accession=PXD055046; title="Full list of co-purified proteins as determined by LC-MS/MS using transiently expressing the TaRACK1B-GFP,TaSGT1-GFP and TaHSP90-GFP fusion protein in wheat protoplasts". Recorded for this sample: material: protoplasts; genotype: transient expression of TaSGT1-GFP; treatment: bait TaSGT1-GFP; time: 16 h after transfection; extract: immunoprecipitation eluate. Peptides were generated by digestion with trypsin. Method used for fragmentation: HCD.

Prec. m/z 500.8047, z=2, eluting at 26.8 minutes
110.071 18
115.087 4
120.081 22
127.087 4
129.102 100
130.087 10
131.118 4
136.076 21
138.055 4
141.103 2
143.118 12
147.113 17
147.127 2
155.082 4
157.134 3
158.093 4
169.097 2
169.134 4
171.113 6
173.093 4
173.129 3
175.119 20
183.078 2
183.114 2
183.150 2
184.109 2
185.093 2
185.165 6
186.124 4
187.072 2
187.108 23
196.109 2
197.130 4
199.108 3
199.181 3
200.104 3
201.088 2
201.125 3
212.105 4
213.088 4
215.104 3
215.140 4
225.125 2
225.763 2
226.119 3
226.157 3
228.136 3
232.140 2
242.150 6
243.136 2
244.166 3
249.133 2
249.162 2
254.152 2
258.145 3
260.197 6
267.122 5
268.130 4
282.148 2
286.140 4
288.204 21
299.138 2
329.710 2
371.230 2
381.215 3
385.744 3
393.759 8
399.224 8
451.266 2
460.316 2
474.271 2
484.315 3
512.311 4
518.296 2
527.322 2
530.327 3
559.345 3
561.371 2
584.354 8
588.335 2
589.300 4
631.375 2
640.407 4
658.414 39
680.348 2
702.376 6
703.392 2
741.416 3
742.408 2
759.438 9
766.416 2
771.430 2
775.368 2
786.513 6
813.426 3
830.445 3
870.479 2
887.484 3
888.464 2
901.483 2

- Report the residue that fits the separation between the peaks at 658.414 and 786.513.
  The gap amounts to 128.099; the matching residue is lysine (K) at residue mass 128.095.

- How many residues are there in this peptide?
  9 residues.

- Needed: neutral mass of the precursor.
  Using (m/z − 1.00728) × 2, the mass is 999.595 Da.

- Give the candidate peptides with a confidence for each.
  - DVKPTSLLK (confident)

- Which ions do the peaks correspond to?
  147.113 y1 | 260.197 y2 | 460.316 y4 | 561.371 y5 | 658.414 y6 | 329.710 y6^2 | 786.513 y7 | 393.759 y7^2 | 215.104 b2 | 741.416 b7 | 129.102 y1-18 | 130.087 y1-17 | 640.407 y6-18 | 187.108 a2 | 268.130 int PTS-18 | 286.140 int PTS | 399.224 int PTSL | 512.311 int PTSLL